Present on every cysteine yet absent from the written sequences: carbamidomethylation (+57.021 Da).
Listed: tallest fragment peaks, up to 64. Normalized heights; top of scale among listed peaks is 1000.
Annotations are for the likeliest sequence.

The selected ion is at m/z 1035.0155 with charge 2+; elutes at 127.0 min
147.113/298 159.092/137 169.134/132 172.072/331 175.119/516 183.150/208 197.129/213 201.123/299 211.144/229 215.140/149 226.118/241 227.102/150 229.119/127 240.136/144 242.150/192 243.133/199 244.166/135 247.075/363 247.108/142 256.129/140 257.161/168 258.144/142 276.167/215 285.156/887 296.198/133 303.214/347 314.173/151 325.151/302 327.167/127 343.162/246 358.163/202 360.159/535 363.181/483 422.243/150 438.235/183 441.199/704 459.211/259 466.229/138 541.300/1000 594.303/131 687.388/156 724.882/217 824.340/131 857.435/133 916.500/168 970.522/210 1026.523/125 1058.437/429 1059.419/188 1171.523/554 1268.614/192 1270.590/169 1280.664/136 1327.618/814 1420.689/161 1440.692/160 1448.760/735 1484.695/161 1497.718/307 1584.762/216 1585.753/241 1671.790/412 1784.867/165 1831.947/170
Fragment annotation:
175.12,y1 +R
363.18,y3 +MG
824.34,y7
1058.44,y9 +SF
1171.52,y10 +I
1270.59,y11 +V
1327.62,y12 +G
1440.69,y13 +I
1497.72,y14 +G
1584.76,y15 +S
1671.79,y16 +S
1784.87,y17 +L
172.07,b2 +NG
285.16,b3 +L
257.16,a3
240.14,int(SGI-18)
258.14,int(SGI)
1585.75,y15 M+1
Shortlist: {"NGLLSSGIGVISFMQSDMGR": "99%"}
Mods: none; Molecular formula: C87H145N25O29S2; Matched intensity: 36%; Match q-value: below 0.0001; Protein match: Transmembrane protein 160 (Tmem160, Q9D938); Residues: 77-96; Measured neutral mass: 2068.016 Da

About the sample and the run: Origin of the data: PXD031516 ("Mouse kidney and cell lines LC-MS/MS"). The sample analysed here came from Mus musculus. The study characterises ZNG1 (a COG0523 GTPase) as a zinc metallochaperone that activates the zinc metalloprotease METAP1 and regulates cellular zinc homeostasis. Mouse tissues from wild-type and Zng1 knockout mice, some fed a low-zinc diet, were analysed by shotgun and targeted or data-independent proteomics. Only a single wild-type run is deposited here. The sample was digested using trypsin. Fragmentation technique: HCD.